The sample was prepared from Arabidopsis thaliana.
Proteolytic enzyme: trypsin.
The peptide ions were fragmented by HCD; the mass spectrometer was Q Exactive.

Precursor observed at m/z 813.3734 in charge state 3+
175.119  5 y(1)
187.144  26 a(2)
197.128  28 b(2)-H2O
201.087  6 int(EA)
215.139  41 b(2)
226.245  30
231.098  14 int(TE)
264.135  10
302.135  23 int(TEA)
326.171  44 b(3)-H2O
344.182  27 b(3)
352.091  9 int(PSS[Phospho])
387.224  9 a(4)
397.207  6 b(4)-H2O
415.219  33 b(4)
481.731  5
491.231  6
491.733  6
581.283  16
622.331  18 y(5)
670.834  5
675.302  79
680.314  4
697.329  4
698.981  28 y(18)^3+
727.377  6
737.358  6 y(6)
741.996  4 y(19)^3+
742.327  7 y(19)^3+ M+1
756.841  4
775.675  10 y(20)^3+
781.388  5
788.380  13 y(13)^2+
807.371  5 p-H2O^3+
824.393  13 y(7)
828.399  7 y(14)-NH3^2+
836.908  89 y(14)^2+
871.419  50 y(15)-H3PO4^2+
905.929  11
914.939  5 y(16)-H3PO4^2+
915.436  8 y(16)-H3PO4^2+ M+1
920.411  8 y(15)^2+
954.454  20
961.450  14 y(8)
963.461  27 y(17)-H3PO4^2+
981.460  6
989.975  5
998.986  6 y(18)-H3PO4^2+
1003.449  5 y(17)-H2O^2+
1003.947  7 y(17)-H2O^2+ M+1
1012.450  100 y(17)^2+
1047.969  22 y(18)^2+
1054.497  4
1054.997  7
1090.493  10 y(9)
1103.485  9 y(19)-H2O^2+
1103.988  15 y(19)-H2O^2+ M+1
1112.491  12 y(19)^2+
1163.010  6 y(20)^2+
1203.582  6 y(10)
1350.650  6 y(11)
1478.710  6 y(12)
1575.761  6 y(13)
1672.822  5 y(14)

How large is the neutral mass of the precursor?
The value is 2437.098 Da, the product of (m/z − 1.00728) and 3.

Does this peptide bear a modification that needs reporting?
Yes, this peptide has phosphorylation on S7.

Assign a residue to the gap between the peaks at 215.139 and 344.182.
A difference of 129.043 is observed; it matches glutamate (E), residue mass 129.043.

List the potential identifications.
ITEAPSS[Phospho]PPQFLEHSDGLNYR 99%